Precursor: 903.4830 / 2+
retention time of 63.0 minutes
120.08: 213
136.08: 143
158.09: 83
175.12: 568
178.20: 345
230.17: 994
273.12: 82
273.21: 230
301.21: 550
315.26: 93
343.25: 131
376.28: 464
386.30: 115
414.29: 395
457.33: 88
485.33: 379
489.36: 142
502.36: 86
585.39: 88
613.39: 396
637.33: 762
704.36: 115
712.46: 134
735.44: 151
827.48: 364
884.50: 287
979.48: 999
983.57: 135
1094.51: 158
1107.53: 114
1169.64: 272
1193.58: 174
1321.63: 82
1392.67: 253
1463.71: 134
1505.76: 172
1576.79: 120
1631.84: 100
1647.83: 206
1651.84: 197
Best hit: (tmt)-ALAQVDGVADFTVDR [99%]
Precursor mass error: -0.4 ppm | Cleavages seen: 10 of 14 | Protein: Oxygen-dependent coproporphyrinogen-III oxidase, mitochondrial (Cpox, P36552) | Observed mass: 1804.951 Da | Residues the ladder does not order: A9-D10, F11-D14
Marked peaks:
120.08 → F immonium
158.09 → y1-NH3
175.12 → y1
230.17 → cleaved tag
273.12 → y2-NH3
273.21 → a1
301.21 → b1
386.30 → a2
414.29 → b2
457.33 → a3
485.33 → b3
585.39 → a4
613.39 → b4
637.33 → y5
712.46 → b5
827.48 → b6
884.50 → b7
979.48 → y9
983.57 → b8
1094.51 → y10
1169.64 → b10
1193.58 → y11
1321.63 → y12
1392.67 → y13
1505.76 → y14
1631.84 → b14

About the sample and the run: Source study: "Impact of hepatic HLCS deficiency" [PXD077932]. The biological material was derived from Mus musculus. The sample: run type: fraction series; material: liver; genotype: Hlcs floxed; time: 24 h fasted; tmt mix: eGFP-injected control and iCre-injected Hlcs liver knockout; fraction: 15. The protease used was trypsin. Spectra from Orbitrap Fusion Lumos, fragmentation method HCD.